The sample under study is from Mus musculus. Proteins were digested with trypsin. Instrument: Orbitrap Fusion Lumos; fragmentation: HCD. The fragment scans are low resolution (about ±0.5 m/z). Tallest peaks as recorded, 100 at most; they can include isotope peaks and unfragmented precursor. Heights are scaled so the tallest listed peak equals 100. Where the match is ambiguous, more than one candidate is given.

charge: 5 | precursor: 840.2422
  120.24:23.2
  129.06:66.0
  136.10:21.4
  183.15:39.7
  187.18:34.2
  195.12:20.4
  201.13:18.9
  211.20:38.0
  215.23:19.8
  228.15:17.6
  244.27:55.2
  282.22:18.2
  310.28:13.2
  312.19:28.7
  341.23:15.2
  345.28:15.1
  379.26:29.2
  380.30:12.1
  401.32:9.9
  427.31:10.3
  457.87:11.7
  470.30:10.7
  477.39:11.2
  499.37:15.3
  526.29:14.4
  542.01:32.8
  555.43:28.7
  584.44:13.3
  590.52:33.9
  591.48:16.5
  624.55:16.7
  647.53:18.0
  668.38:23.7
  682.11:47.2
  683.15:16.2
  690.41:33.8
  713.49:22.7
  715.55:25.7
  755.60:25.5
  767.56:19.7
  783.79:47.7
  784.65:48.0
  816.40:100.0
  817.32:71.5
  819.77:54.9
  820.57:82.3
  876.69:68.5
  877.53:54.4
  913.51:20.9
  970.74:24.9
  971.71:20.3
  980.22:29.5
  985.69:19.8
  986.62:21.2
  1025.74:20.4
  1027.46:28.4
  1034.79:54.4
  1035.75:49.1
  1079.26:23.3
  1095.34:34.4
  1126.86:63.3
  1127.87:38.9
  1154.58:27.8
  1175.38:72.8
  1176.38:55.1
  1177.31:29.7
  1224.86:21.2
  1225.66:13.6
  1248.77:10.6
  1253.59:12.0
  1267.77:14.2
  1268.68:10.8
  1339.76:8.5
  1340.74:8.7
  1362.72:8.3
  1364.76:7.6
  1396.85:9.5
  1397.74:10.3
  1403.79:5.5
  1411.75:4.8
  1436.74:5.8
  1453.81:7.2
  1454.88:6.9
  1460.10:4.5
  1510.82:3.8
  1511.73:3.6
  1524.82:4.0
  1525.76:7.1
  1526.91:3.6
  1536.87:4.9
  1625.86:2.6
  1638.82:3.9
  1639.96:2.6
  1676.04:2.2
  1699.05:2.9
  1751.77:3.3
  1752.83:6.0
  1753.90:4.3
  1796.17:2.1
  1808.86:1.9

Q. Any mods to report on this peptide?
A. None.

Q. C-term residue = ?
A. K = lysine.

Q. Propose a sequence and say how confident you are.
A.
#1 KVAAETDFSKGLDFEIPPPSPPLNLHELSGPAEGTPLTPK (0.98)

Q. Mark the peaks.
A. 244.27 y2, 345.28 y3, 555.43 y5, 713.49 y7, 913.51 y9, 1154.58 y12, 1267.77 y13, 1396.85 y14, 767.56 y15^2+, 1034.79 y20^2+, 690.41 y20^3+, 1126.86 y22^2+, 1175.38 y23^2+, 783.79 y23^3+, 816.40 y24^3+, 228.15 b2, 499.37 b5, 715.55 b7, 624.55 b12^2+, 1362.72 b13, 682.11 b13^2+, 755.60 b14^2+, 1638.82 b15, 819.77 b15^2+, 1751.77 b16, 876.69 b16^2+, 129.06 y1-18, 1025.74 y20-18^2+, 211.20 b2-17, 282.22 b3-17, 120.24 F immonium, 1268.68 y13 M+1, 1397.74 y14 M+1, 1639.96 b15 M+1

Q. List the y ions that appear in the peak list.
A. y2, y3, y5, y7, y9, y12, y13, y14, y15, y20, y22, y23 and y24.